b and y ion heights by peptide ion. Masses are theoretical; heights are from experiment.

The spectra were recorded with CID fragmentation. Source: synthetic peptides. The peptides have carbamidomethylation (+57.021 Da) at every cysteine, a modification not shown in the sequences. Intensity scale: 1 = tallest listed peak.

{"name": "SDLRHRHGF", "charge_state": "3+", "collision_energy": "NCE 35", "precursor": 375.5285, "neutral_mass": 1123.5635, "mz_values": [461.760, 480.250, 360.167, 451.739, 519.273, 203.066, 166.086, 223.108, 405.218, 258.638, 472.251, 516.268, 383.209, 305.159, 316.150, 653.327, 765.411, 609.310, 236.629], "intensity_values": [1.00, 0.45, 0.40, 0.29, 0.27, 0.25, 0.17, 0.16, 0.10, 0.08, 0.07, 0.06, 0.06, 0.03, 0.03, 0.02, 0.02, 0.01, 0.01], "annotation": ["y7^2", "b8^2", "y3", "b7^2", "y8^2", "b2", "y1", "y2", "y6^2", "y4^2", "b4", "y4", "b6^2", "b5^2", "b3", "y5", "b6", "b5", "b4^2"]}

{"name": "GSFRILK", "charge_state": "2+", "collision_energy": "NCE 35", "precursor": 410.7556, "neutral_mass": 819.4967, "mz_values": [674.398, 561.314, 147.113, 676.450, 448.230, 338.729, 382.245, 260.197, 529.382, 373.281, 337.703, 145.061, 281.161, 763.482, 292.129], "intensity_values": [1.00, 0.19, 0.17, 0.10, 0.09, 0.09, 0.06, 0.06, 0.05, 0.04, 0.02, 0.02, 0.01, 0.01, 0.01], "annotation": ["b6", "b5", "y1", "y5", "b4", "y5^2", "y6^2", "y2", "y4", "y3", "b6^2", "b2", "b5^2", "y6", "b3"]}

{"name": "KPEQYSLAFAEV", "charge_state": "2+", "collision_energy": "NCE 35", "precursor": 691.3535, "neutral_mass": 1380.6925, "mz_values": [632.814, 1135.578, 1064.541, 846.436, 917.473, 646.320, 536.271, 568.293, 465.234, 483.256, 318.166, 899.451, 733.352, 532.774, 649.356, 1027.510, 1264.621, 247.129, 736.388, 355.198, 459.240, 226.155, 1156.552, 1253.605, 367.179], "intensity_values": [1.00, 0.48, 0.41, 0.39, 0.38, 0.30, 0.17, 0.17, 0.16, 0.10, 0.09, 0.08, 0.08, 0.06, 0.06, 0.05, 0.05, 0.05, 0.04, 0.03, 0.03, 0.02, 0.02, 0.01, 0.01], "annotation": ["b11^2", "b10", "b9", "b7", "b8", "b5", "y5", "b10^2", "y4", "b4", "y3", "y8", "b6", "b9^2", "y6", "y9", "b11", "y2", "y7", "b3", "b8^2", "b2", "y10", "y11", "b6^2"]}

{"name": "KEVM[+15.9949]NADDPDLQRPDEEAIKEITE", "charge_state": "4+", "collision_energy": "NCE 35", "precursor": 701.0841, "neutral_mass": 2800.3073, "mz_values": [885.425, 851.743, 628.318, 1092.519, 919.383, 999.939, 779.391, 619.330, 1035.458, 941.973, 686.806, 622.777, 732.414, 666.660, 666.962, 1092.000, 893.447, 689.329, 715.362, 835.933, 764.857, 804.356, 1057.000, 803.451, 566.235, 814.048, 935.418, 728.336, 728.682, 249.108, 637.312, 557.625, 815.708, 508.721, 460.195, 595.967, 870.896, 813.383, 504.249, 1131.462, 618.292, 848.731, 623.948, 932.494, 891.745, 366.711, 345.168, 542.591, 310.169, 466.750, 402.229, 491.235, 510.240, 357.213, 258.145, 531.272, 1061.536, 477.244, 705.003, 1220.568, 1272.592, 1244.546, 1149.540, 1273.616, 1372.605, 1016.435, 1176.563, 1327.634, 362.192], "intensity_values": [1.00, 0.89, 0.67, 0.31, 0.29, 0.28, 0.25, 0.25, 0.25, 0.22, 0.18, 0.17, 0.17, 0.16, 0.16, 0.14, 0.14, 0.13, 0.12, 0.12, 0.10, 0.10, 0.10, 0.09, 0.08, 0.08, 0.07, 0.07, 0.07, 0.07, 0.07, 0.07, 0.06, 0.05, 0.05, 0.05, 0.05, 0.05, 0.04, 0.04, 0.04, 0.04, 0.03, 0.03, 0.03, 0.03, 0.03, 0.03, 0.02, 0.02, 0.02, 0.02, 0.02, 0.02, 0.02, 0.01, 0.01, 0.01, 0.01, 0.01, 0.01, 0.01, 0.01, 0.01, 0.01, 0.01, 0.01, 0.01, 0.01], "annotation": ["b23^3", "b22^3", "y16^3", "y19^2", "b8", "b17^2", "y13^2", "y5", "b18^2", "y16^2", "b12^2", "b11^2", "y6", "y17^3", "b17^3", "b19^2", "y15^2", "b6", "y12^2", "y14^2", "b13^2", "b7", "y18^2", "y7", "b10^2", "b21^3", "b16^2", "b19^3", "y19^3", "y2", "y11^2", "y14^3", "y21^3", "b9^2", "b8^2", "y15^3", "b15^2", "b14^2", "b4", "b10", "b5", "y22^3", "b16^3", "y8", "y23^3", "y6^2", "b6^2", "b14^3", "y5^2", "y8^2", "y7^2", "y4", "b13^3", "b3", "b2", "y9^2", "y9", "y12^3", "y18^3", "b21^2", "y22^2", "b11", "y20^2", "y11", "b12", "b9", "y10", "b23^2", "y3"]}

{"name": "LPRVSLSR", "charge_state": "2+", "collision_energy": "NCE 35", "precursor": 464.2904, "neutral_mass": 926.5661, "mz_values": [666.430, 753.462, 175.119, 375.235, 262.151, 407.748, 553.346, 561.336, 814.489, 359.222, 277.176, 333.719, 281.171, 211.144, 367.245, 717.437], "intensity_values": [1.00, 0.94, 0.64, 0.45, 0.42, 0.34, 0.30, 0.04, 0.03, 0.03, 0.03, 0.02, 0.02, 0.02, 0.01, 0.01], "annotation": ["b6", "b7", "y1", "y3", "y2", "y7^2", "b5", "y5", "y7", "y6^2", "b5^2", "b6^2", "y5^2", "b2", "b3", "y6"]}

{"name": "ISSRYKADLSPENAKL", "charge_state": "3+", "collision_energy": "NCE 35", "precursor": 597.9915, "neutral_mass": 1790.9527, "mz_values": [766.889, 758.404, 671.372, 461.243, 830.936, 731.370, 839.942, 561.301, 517.785, 871.488, 921.479, 674.859, 735.415, 752.910, 796.426, 674.349, 336.190, 403.730, 445.277, 260.197, 1121.595, 986.515, 607.320, 331.234, 1034.563, 806.452, 444.257, 574.320, 609.828, 201.123, 368.211, 1057.552, 529.280, 436.248, 1218.648, 493.761, 1348.711, 1347.690, 288.155, 223.142, 1185.647, 304.164, 1461.733], "intensity_values": [1.00, 0.82, 0.56, 0.45, 0.36, 0.31, 0.25, 0.19, 0.17, 0.17, 0.15, 0.14, 0.11, 0.10, 0.10, 0.10, 0.08, 0.07, 0.06, 0.05, 0.05, 0.05, 0.05, 0.04, 0.04, 0.04, 0.04, 0.04, 0.04, 0.04, 0.03, 0.02, 0.02, 0.01, 0.01, 0.01, 0.01, 0.01, 0.01, 0.01, 0.01, 0.01, 0.01], "annotation": ["b14^2", "y7", "y6", "b8^2", "b15^2", "b13^2", "y15^2", "b10^2", "b9^2", "y8", "b8", "y12^2", "b6", "y13^2", "y14^2", "b12^2", "y6^2", "b7^2", "y4", "y2", "b10", "y9", "b5", "y3", "b9", "b7", "b4", "y5", "b11^2", "b2", "b6^2", "y10", "y10^2", "y8^2", "b11", "y9^2", "y12", "b12", "b3", "y4^2", "y11", "b5^2", "b13"]}

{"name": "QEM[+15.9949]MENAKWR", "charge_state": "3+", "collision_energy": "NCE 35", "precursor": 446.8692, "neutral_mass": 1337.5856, "mz_values": [467.732, 402.212, 361.198, 541.250, 337.690, 605.771, 175.119, 258.108, 489.293, 665.227, 245.150, 560.330, 536.184, 582.744, 280.669, 779.270, 405.144, 181.103, 674.373, 850.307], "intensity_values": [1.00, 0.49, 0.42, 0.35, 0.24, 0.05, 0.05, 0.05, 0.05, 0.03, 0.03, 0.03, 0.02, 0.02, 0.02, 0.02, 0.01, 0.01, 0.01, 0.01], "annotation": ["y7^2", "y6^2", "y2", "y8^2", "y5^2", "y9^2", "y1", "b2", "y3", "b5", "y3^2", "y4", "b4", "b9^2", "y4^2", "b6", "b3", "y2^2", "y5", "b7"]}

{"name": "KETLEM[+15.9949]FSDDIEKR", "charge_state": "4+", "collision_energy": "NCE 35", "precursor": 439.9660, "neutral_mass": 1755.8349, "mz_values": [505.251, 386.182, 431.717, 578.769, 545.341, 374.681, 472.277, 601.319, 432.257, 429.196, 359.193, 337.170, 388.201, 301.163, 748.355, 258.145, 175.119, 543.587, 500.573, 448.215, 528.248, 259.136, 750.356, 643.290, 330.687, 288.147, 549.245, 273.174, 303.214, 660.367, 236.642, 606.758, 663.300, 220.794, 180.100, 182.452, 862.427, 775.394, 727.821, 895.423, 152.111, 791.869, 144.757], "intensity_values": [1.00, 0.46, 0.40, 0.38, 0.37, 0.31, 0.17, 0.15, 0.12, 0.09, 0.08, 0.07, 0.05, 0.05, 0.04, 0.04, 0.04, 0.03, 0.03, 0.03, 0.03, 0.03, 0.03, 0.03, 0.02, 0.02, 0.02, 0.02, 0.02, 0.01, 0.01, 0.01, 0.01, 0.01, 0.01, 0.01, 0.01, 0.01, 0.01, 0.01, 0.01, 0.01, 0.01], "annotation": ["y8^2", "y9^3", "y7^2", "y9^2", "y4", "b6^2", "b4", "b5", "y3", "y10^3", "b3", "y8^3", "y6^2", "b5^2", "b6", "b2", "y1", "y13^3", "y12^3", "b7^2", "b13^3", "y6^3", "y12^2", "y10^2", "y5^2", "y7^3", "b9^2", "y4^2", "y2", "y5", "b4^2", "b10^2", "b11^2", "y5^3", "b3^2", "y4^3", "y7", "y6", "b12^2", "b7", "y2^2", "b13^2", "y3^3"]}